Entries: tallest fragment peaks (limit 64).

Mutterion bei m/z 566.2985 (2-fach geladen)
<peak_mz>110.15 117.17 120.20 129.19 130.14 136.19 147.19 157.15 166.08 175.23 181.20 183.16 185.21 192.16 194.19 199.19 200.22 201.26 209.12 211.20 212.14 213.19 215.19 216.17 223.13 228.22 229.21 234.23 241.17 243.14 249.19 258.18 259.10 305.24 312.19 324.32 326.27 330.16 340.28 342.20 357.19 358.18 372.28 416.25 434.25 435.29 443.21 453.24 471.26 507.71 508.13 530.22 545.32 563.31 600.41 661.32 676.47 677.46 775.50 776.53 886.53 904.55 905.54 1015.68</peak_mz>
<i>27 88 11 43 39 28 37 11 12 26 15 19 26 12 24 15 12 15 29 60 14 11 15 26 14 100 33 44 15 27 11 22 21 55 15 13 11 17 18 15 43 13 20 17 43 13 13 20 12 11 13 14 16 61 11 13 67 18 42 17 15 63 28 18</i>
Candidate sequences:
1. VQEVLEEASK - 99%
Mods: none
Formula: C48H82N12O19
Monoisotopic mass: 1130.5819 Da
Explained intensity: 51%
Bonds covered: 8 of 9
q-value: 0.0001
From protein: Mitochondrial import inner membrane translocase subunit TIM44 (LOC412409, A0A7M7R9U3)
Location: 136-145
Assignments: {"y1": 147.19, "y2": 234.23, "y3": 305.24, "y4": 434.25, "y5": 563.31, "y6": 676.47, "y7": 775.50, "y8": 904.55, "b2": 228.22, "b3": 357.19, "y1-H2O": 129.19, "y2-H2O": 216.17, "y4-H2O": 416.25, "y5-H2O": 545.32, "y8-H2O": 886.53, "b2-NH3": 211.20, "b3-NH3": 340.28, "b3 iso1": 358.18, "y4 iso1": 435.29, "y6 iso1": 677.46, "y7 iso1": 776.53, "y8 iso1": 905.54}

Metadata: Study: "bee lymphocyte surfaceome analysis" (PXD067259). Taxon: Apis mellifera. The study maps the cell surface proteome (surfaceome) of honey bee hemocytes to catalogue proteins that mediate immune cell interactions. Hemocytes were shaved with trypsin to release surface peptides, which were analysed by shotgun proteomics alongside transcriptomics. Conditions of this sample: material: hemocytes; extract: cell-surface tryptic shaving peptides. Proteolysis was carried out with trypsin. The mass spectrometer used was Orbitrap Exploris 240, with HCD as the fragmentation method. Low-resolution MS/MS; allow 0.5 m/z on fragment masses.